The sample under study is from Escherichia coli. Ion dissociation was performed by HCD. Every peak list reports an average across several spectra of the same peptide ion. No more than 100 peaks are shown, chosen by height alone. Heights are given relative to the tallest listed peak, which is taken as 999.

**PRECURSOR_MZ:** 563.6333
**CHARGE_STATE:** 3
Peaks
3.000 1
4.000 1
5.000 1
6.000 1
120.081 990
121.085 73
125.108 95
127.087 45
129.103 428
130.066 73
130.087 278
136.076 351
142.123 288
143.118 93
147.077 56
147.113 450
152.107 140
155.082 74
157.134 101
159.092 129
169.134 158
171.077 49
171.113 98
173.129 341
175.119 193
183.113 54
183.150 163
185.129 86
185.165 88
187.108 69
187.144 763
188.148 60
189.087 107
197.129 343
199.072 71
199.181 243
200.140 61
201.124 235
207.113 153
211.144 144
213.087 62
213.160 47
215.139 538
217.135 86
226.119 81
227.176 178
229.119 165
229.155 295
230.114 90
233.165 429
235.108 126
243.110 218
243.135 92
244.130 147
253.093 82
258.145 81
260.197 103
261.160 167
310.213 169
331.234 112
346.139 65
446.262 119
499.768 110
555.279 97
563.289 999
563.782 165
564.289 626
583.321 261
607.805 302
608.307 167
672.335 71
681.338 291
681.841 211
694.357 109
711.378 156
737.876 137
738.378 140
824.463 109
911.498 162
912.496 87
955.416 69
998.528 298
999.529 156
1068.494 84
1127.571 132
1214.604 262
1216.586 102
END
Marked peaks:
120.08 → Imm-F
121.09 → Imm-F iso1
129.10 → y(1)-H2O
130.09 → y(1)-NH3
147.11 → y(1)
157.13 → AI-CO internal
173.13 → SL-CO internal
183.11 → SL-H2O internal
185.13 → AI internal
187.14 → a(2)
188.15 → a(2) iso1
197.13 → b(2)-H2O
201.12 → SL internal
207.11 → FS-CO internal
215.14 → b(2)
233.17 → LF-CO internal
235.11 → FS internal
253.09 → HD internal
260.20 → y(2)
261.16 → LF internal
310.21 → b(3)-H2O
331.23 → y(3)
446.26 → y(4)
499.77 → y(9)++
555.28 → y(10)-H2O++
583.32 → y(5)
607.81 → y(11)++
608.31 → y(11)++ iso1
672.34 → y(12)-H2O++
681.34 → y(12)++
681.84 → y(12)++ iso1
694.36 → y(6)-NH3
711.38 → y(6)
737.88 → y(13)++
738.38 → y(13)++ iso1
824.46 → y(7)
911.50 → y(8)
912.50 → y(8) iso1
998.53 → y(9)
999.53 → y(9) iso1
1127.57 → y(10)
1214.60 → y(11)
Top candidate: LTLFSESSLQHDAIK [confident, 99%]
Calculated monoisotopic mass: 1687.8781 Da
Intensity explained: 59%
Bond coverage: 13 of 14